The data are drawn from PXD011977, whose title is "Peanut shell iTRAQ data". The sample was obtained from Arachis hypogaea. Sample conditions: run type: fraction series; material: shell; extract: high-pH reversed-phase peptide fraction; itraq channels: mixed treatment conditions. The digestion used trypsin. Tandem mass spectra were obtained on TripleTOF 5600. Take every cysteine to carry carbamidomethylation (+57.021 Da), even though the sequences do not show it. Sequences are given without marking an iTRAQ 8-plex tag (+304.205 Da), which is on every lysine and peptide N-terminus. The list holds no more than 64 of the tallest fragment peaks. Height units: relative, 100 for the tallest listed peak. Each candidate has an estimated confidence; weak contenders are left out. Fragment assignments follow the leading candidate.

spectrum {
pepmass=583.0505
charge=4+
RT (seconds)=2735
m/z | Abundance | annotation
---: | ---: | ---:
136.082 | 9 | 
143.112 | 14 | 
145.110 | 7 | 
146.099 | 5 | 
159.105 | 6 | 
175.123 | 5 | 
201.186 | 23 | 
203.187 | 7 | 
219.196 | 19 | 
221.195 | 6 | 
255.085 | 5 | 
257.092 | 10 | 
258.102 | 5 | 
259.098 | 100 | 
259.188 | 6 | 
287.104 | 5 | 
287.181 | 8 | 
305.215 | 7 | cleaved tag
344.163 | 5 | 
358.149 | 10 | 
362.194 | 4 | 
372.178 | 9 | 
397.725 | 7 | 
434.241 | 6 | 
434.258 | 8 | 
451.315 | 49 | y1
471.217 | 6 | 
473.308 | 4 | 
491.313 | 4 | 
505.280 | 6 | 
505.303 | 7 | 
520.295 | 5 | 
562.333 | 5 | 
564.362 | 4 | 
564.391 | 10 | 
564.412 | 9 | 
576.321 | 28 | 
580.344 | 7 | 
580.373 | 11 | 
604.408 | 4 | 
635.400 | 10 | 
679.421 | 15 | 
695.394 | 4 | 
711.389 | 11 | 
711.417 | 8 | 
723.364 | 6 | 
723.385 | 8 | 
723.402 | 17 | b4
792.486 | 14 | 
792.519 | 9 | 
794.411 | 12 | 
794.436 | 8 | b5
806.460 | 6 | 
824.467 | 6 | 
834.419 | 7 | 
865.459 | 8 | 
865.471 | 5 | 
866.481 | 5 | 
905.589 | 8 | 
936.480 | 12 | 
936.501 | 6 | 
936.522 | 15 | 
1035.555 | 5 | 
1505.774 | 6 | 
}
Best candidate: M(+15.99)TAVAEDGSWSVINPK [toss-up, 60%]; or something unlisted [toss-up, 40%]
Observed mass: 2328.173 Da